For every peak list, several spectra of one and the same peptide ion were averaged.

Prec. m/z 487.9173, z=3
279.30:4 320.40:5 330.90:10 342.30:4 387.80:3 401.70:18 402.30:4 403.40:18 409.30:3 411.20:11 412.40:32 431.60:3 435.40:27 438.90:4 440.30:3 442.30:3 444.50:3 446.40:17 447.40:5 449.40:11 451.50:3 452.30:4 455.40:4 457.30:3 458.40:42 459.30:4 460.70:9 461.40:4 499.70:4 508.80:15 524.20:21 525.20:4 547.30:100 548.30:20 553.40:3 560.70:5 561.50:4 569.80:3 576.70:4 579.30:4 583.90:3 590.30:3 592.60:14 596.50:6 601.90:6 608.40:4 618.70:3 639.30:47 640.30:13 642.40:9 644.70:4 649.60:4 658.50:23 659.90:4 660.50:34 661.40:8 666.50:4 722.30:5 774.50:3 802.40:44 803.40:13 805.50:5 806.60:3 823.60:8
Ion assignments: 446.40: y3 +WIK, 547.30: y4 +T, 660.50: y5 +L, 330.90: y5++, 823.60: y6 +Y, 412.40: y6++, 411.20: b4, 524.20: b5 +L, 639.30: b6 +D, 802.40: b7 +Y, 401.70: b7++, 458.40: b8++ +L, 508.80: b9++ +T, 658.50: b11++ +WI, 642.40: y5-H2O, 403.40: y6-H2O++, 449.40: b8-H2O++, 447.40: y3 13C, 525.20: b5 13C, 548.30: y4 13C, 640.30: b6 13C, 661.40: y5 13C, 803.40: b7 13C
Top hit: HSEGLDYLTWIK (99%)
Calculated monoisotopic mass: 1460.7300 Da
Matched intensity: 73%
Organism: Schizosaccharomyces pombe
Order not shown by the fragments: H1-G4, W10-I11

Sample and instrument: Sample: Schizosaccharomyces pombe. Tandem mass spectra were obtained by CID. Fragments were measured at unit resolution, so match them within 0.5 m/z.